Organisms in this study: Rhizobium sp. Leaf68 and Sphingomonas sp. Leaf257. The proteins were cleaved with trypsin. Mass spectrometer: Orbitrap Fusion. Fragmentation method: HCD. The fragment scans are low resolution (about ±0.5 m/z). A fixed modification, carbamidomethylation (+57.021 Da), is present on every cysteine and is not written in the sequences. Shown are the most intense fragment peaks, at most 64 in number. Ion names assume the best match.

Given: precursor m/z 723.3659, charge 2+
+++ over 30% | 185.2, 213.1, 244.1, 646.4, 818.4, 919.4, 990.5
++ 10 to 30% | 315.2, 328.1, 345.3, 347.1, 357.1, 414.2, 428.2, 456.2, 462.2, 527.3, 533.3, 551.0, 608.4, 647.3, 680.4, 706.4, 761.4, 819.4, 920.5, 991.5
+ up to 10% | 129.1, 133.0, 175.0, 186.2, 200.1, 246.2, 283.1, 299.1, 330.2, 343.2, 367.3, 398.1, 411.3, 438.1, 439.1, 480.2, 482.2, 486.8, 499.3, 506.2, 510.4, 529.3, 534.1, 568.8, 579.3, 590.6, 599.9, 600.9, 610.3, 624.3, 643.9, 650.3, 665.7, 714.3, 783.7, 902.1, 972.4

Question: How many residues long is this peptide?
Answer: Residues: 14.

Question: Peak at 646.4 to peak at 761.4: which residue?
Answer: Delta = 115.0; match: aspartate (D) (residue mass 115.0).

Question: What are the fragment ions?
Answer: 175.0 -> y1; 185.2 -> a2; 213.1 -> b2; 246.2 -> y2; 328.1 -> b3; 330.2 -> y3-NH3; 347.1 -> y3; 428.2 -> a4; 438.1 -> b4-H2O; 439.1 -> b4-NH3; 456.2 -> b4; 462.2 -> y4; 486.8 -> y10-H2O(2+); 499.3 -> a5; 527.3 -> b5; 533.3 -> y5; 534.1 -> y5 isotope; 608.4 -> y12-H2O(2+); 610.3 -> b6-H2O; 646.4 -> y6; 647.3 -> y6 isotope; 714.3 -> parent-H2O(2+); 761.4 -> y7; 818.4 -> y8; 819.4 -> y8 isotope; 919.4 -> y9; 920.5 -> y9 isotope; 972.4 -> y10-H2O; 990.5 -> y10; 991.5 -> y10 isotope

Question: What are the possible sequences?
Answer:
  VLDQATGDIADTAR - 0.99

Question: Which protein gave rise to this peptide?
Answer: Small ribosomal subunit protein uS10 (rpsJ, A0A147HZQ3, Sphingomonas sanguinis), residues 16 to 29 (other genes whose proteins hold it: 1).

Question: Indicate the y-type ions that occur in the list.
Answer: y1, y2, y3, y4, y5, y6, y7, y8, y9 and y10.

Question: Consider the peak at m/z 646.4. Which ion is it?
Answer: At m/z 646.4 the ion is y6, which denotes the last 6 residues (IADTAR), charge 1+.